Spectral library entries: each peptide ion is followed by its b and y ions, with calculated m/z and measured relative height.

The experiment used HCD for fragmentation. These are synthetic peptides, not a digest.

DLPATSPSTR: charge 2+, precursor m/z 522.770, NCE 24
ion 175.119: 1 <y1>
ion 229.118: 4 <b2>
ion 326.171: 1 <b3>
ion 397.208: 1 <b4>
ion 408.714: 100 <y8^2>
ion 460.251: 4 <y4>
ion 465.256: 1 <y9^2>
ion 498.256: 1 <b5>
ion 547.283: 4 <y5>
ion 585.288: 1 <b6>
ion 648.331: 9 <y6>
ion 719.368: 4 <y7>
ion 816.421: 14 <y8>

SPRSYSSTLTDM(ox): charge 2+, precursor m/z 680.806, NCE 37
ion 166.053: 100 <y1>
ion 185.092: 2 <b2>
ion 281.080: 52 <y2>
ion 341.193: 7 <b3>
ion 382.128: 17 <y3>
ion 591.289: 6 <b5>
ion 678.321: 13 <b6>
ion 765.353: 12 <b7>
ion 866.400: 43 <b8>
ion 979.484: 22 <b9>
ion 1080.532: 11 <b10>
ion 1195.559: 26 <b11>

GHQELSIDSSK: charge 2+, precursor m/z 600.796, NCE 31
ion 147.113: 11 <y1>
ion 195.088: 100 <b2>
ion 234.145: 10 <y2>
ion 321.177: 35 <y3>
ion 323.146: 25 <b3>
ion 436.204: 15 <y4>
ion 440.712: 1 <b8^2>
ion 452.189: 13 <b4>
ion 549.288: 7 <y5>
ion 565.273: 9 <b5>
ion 572.286: 17 <y10^2>
ion 636.320: 19 <y6>
ion 652.305: 5 <b6>
ion 749.404: 18 <y7>
ion 765.389: 2 <b7>
ion 878.447: 30 <y8>
ion 880.416: 8 <b8>
ion 967.448: 2 <b9>
ion 1006.505: 49 <y9>
ion 1054.480: 1 <b10>

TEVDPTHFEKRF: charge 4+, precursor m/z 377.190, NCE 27
ion 166.086: 32 <y1>
ion 231.098: 21 <b2>
ion 354.522: 44 <y8^3>
ion 392.865: 6 <y9^3>
ion 425.888: 5 <y10^3>
ion 432.230: 40 <y6^2>
ion 450.282: 12 <y3>
ion 482.754: 32 <y7^2>
ion 531.280: 100 <y8^2>
ion 579.325: 10 <y4>
ion 588.793: 50 <y9^2>
ion 726.393: 24 <y5>
ion 863.452: 8 <y6>
ion 964.500: 4 <y7>

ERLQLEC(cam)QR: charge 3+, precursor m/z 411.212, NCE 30
ion 175.119: 23 <y1>
ion 232.108: 5 <y3^2>
ion 264.150: 6 <b4^2>
ion 286.151: 23 <b2>
ion 303.178: 17 <y2>
ion 399.235: 14 <b3>
ion 463.208: 100 <y3>
ion 527.294: 70 <b4>
ion 592.251: 61 <y4>
ion 640.378: 20 <b5>
ion 705.335: 20 <y5>
ion 769.420: 4 <b6>

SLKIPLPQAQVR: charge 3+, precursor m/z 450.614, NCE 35
ion 175.119: 38 <y1>
ion 201.123: 16 <b2>
ion 274.187: 4 <y2>
ion 329.218: 8 <b3>
ion 349.701: 48 <y6^2>
ion 402.246: 13 <y3>
ion 442.302: 63 <b4>
ion 473.283: 56 <y4>
ion 539.355: 42 <b5>
ion 601.342: 53 <y5>
ion 652.439: 22 <b6>
ion 698.394: 100 <y6>
ion 908.531: 8 <y8>

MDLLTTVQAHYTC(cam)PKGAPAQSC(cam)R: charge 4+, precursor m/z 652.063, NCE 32
ion 175.119: 6 <y1>
ion 247.075: 100 <b2>
ion 359.669: 13 <y6^2>
ion 360.159: 63 <b3>
ion 422.182: 5 <y3>
ion 536.272: 19 <y10^2>
ion 544.917: 5 <y14^3>
ion 568.596: 5 <y15^3>
ion 574.291: 4 <b5>
ion 611.282: 14 <y16^3>
ion 616.287: 6 <y11^2>
ion 621.277: 5 <y5>
ion 644.305: 23 <y17^3>
ion 666.811: 11 <y12^2>
ion 677.988: 41 <y18^3>
ion 711.670: 85 <y19^3>
ion 718.330: 57 <y6>
ion 748.343: 28 <y13^2>
ion 749.365: 48 <y20^3>
ion 774.407: 8 <b7>
ion 787.060: 18 <y21^3>
ion 789.367: 13 <y7>
ion 816.872: 53 <y14^2>
ion 825.402: 11 <y22^3>
ion 846.389: 45 <y8>
ion 852.391: 62 <y15^2>
ion 916.420: 44 <y16^2>
ion 965.954: 34 <y17^2>
ion 974.484: 7 <y9>
ion 1016.478: 35 <y18^2>
ion 1067.002: 24 <y19^2>
ion 1071.536: 18 <y10>
ion 1231.567: 8 <y11>
ion 1332.615: 8 <y12>

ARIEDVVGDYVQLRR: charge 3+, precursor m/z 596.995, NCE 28
ion 175.119: 15 <y1>
ion 222.656: 1 <y3^2>
ion 228.146: 3 <b2>
ion 286.685: 2 <y4^2>
ion 331.220: 1 <y2>
ion 336.219: 2 <y5^2>
ion 342.687: 1 <b6^2>
ion 392.222: 1 <b7^2>
ion 417.751: 100 <y6^2>
ion 420.732: 1 <b8^2>
ion 444.304: 2 <y3>
ion 470.272: 3 <b4>
ion 475.264: 2 <y7^2>
ion 478.246: 2 <b9^2>
ion 503.775: 3 <y8^2>
ion 553.309: 3 <y9^2>
ion 559.777: 1 <b10^2>
ion 572.363: 3 <y4>
ion 585.299: 26 <b5>
ion 602.844: 41 <y10^2>
ion 609.312: 1 <b11^2>
ion 660.357: 9 <y11^2>
ion 671.431: 1 <y5>
ion 684.367: 12 <b6>
ion 724.878: 7 <y12^2>
ion 781.420: 15 <y13^2>
ion 783.436: 3 <b7>
ion 807.934: 14 <b14^2>
ion 840.457: 2 <b8>
ion 955.484: 28 <b9>
ion 1006.543: 1 <y8>
ion 1118.548: 3 <b10>
ion 1217.616: 1 <b11>